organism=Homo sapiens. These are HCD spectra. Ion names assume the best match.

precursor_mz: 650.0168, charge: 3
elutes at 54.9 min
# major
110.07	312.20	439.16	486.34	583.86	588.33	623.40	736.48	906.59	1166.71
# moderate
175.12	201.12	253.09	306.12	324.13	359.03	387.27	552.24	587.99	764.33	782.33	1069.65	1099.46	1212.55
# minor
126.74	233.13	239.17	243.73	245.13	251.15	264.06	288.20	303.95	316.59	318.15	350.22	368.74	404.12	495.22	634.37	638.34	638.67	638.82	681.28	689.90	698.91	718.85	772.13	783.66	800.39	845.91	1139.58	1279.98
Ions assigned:
175.12: y1
288.20: y2
387.27: y3
486.34: y4
623.40: y5
312.20: y5++
736.48: y6
368.74: y6++
906.59: y8
1069.65: y9
1166.71: y10
583.86: y10++
634.37: y11++
698.91: y12++
587.99: y15+++
324.13: b3
439.16: b4
552.24: b5
681.28: b6
782.33: b7
1099.46: b10
1212.55: b11
689.90: y12-H2O++
306.12: b3-H2O
764.33: b7-H2O
251.15: internal-LH
253.09: internal-HD
318.15: internal-PYG
350.22: internal-LHV
495.22: internal-EHDI
110.07: immonium H
588.33: y15+++ iso1
Leading candidate: GEHDIETPYGLLHVVIR
Confidence: 99%
PTMs: none; Elemental formula: C88H138N24O26; Precursor error: +3.7 ppm; Share of listed intensity explained: 84%; Protein: Protein NDRG4 (NDRG4, Q9ULP0); Residues: 7-23; Organism: Homo sapiens; Order not shown by the fragments: G1-E2